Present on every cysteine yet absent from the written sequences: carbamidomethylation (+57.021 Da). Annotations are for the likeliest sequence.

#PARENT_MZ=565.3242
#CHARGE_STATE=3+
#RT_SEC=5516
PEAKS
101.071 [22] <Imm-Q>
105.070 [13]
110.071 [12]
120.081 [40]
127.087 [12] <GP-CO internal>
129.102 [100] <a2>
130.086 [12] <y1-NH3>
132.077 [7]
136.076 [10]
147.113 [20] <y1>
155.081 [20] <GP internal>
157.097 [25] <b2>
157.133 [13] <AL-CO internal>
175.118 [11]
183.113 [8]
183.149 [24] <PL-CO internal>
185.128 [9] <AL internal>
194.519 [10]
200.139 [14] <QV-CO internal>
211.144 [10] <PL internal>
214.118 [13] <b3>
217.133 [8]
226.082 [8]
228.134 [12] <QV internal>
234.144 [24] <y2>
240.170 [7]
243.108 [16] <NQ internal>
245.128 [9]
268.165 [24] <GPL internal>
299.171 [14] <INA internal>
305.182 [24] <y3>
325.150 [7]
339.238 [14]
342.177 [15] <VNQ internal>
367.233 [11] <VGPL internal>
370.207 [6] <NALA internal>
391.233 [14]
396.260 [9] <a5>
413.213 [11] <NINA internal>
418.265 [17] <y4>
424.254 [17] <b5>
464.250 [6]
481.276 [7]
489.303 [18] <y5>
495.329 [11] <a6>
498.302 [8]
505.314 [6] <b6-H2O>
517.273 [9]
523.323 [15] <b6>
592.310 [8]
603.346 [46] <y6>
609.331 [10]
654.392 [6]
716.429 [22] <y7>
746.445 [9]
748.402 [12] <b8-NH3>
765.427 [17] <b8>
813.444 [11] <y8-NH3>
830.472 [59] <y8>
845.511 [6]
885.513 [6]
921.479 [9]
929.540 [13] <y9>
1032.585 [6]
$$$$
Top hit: GVGPLVNQVNINALASK (0.99)
Modified residues: none
Elemental formula: C74H128N22O23
Error: -0.9 ppm
From protein: Complement factor B (CFB, P00751)
Position in protein: 429-445

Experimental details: The sample material stems from Homo sapiens. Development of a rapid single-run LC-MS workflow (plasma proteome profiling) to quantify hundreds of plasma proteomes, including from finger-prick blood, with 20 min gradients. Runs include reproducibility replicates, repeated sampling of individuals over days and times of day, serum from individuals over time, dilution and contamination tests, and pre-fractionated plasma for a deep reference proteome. Conditions of this sample: extract: depleted plasma, basic reversed-phase peptide fraction; fraction: 4. Ions fragmented via HCD.